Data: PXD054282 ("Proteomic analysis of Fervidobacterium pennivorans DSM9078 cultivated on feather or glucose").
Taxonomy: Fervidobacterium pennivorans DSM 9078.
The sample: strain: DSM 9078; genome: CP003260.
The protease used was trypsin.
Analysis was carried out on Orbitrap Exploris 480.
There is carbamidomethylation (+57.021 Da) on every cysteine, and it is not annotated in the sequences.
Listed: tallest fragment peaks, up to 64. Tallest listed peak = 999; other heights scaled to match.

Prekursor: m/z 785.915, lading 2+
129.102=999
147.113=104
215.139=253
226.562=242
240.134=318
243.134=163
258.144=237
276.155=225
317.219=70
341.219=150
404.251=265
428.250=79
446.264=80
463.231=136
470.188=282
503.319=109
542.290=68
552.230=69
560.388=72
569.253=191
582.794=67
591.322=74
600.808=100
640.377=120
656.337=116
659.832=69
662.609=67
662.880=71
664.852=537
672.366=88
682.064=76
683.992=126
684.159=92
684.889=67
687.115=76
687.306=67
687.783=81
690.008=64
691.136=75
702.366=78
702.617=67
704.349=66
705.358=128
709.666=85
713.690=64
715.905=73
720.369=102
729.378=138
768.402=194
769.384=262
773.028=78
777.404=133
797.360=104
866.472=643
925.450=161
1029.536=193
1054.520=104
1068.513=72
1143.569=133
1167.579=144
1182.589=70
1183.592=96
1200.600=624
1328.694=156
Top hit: IEKGNYPEHVKEK, almost certain, 99%
Formula: C70H111N19O22; Calculated monoisotopic mass: 1569.8151 Da; Bonds covered: 11 of 12; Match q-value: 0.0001; Source protein: Lon protease (lon, H9UA14); Location: 283-295; Precursor neutral mass: 1569.815 Da; Order not fixed by the main ion series: P7-E8
Marked peaks: 129.10 = y1-H2O | 147.11 = y1 | 215.14 = a2 | 243.13 = b2 | 258.14 = y2-H2O | 276.16 = y2 | 404.25 = y3 | 428.25 = b4 | 463.23 = KGNY internal | 503.32 = y4 | 542.29 = b5 | 591.32 = PEHVK internal | 600.81 = y10 2+ | 640.38 = y5 | 656.34 = y11-NH3 2+ | 664.85 = y11 2+ | 704.35 = b12-NH3 2+ | 705.36 = b6 | 720.37 = y12-H2O 2+ | 729.38 = y12 2+ | 777.40 = prec-NH3 2+ | 866.47 = y7 | 1029.54 = y8 | 1068.51 = b9 | 1143.57 = y9 | 1167.58 = b10 | 1182.59 = y10-H2O | 1183.59 = y10-H2O 13C | 1200.60 = y10 | 1328.69 = y11